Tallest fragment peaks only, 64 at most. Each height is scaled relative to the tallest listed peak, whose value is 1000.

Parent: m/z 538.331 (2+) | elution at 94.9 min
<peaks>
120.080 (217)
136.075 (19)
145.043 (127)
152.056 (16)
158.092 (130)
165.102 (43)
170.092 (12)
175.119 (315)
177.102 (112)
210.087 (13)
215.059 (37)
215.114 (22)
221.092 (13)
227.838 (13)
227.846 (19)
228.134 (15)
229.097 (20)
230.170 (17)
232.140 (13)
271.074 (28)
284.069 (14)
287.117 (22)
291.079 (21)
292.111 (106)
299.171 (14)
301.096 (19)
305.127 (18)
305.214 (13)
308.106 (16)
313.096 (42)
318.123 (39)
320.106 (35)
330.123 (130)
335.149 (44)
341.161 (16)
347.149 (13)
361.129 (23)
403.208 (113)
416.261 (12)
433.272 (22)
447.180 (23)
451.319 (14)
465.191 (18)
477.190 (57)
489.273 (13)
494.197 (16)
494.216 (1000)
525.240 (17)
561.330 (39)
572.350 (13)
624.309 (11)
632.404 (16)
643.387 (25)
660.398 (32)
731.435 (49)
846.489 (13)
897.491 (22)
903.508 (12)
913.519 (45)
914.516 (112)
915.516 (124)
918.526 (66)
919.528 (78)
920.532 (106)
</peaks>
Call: [TMTpro]-QAGVAIGR
Confidence: 99%
Formula: C40[13C]7H83N13[15N]2O13
Share of listed intensity explained: 18%
Bond coverage: 7 of 7
Source protein: PHD finger-like domain-containing protein 5A (PHF5A, Q7RTV0)
Identified fragments: {"158.092": "y1-NH3+", "175.119": "y1+", "215.114": "y2-NH3+", "232.140": "y2+", "305.214": "cleaved tag", "416.261": "y4+", "433.272": "b1+", "561.330": "b3+", "572.350": "y6+", "632.404": "a4+", "643.387": "y7+", "660.398": "b4+", "731.435": "b5+"}

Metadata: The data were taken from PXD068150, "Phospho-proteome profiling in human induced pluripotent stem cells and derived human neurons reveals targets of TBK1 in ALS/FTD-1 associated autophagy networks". Sample species: Homo sapiens. Sample conditions: method: TMTpro 18-plex, Orbitrap HCD MS2. The peptides come from proteins digested with trypsin. Dissociation method: HCD.